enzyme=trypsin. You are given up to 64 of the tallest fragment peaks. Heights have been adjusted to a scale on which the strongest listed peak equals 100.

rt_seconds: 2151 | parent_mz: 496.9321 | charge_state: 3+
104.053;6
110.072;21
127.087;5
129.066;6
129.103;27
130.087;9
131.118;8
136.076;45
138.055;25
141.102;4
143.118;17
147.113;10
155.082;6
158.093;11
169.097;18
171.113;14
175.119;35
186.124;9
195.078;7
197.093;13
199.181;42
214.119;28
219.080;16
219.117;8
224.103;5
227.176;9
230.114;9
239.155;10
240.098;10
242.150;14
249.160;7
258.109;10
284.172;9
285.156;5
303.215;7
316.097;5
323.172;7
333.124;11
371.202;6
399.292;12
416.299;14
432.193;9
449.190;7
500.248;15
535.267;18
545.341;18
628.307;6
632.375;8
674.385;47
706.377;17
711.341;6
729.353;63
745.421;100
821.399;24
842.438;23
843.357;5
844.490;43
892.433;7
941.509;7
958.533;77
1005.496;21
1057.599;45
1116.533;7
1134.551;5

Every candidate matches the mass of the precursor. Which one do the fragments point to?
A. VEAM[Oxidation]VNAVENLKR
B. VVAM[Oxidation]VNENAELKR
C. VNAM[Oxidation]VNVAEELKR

Answer: C (VNAM[Oxidation]VNVAEELKR). Matched b and y ions stand at 3 for A, 4 for B and 12 for C.

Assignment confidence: almost certain, 99%
Fragment matches: y6 = 745.42 | y8 = 958.53 | y5 = 674.39 | y9 = 1057.60 | y7 = 844.49 | y1 = 175.12 | b2 = 214.12 | y4 = 545.34 | int. VA-CO = 143.12 | int. AM[Oxidation] = 219.08 | y3 = 416.30 | int. VA = 171.11 | b2-NH3 = 197.09 | y1-NH3 = 158.09 | int. NAM[Oxidation] = 333.12 | b4 = 432.19 | a2 = 186.12 | y2 = 303.22 | y8-NH3 = 941.51 | imm M = 104.05 | b3 = 285.16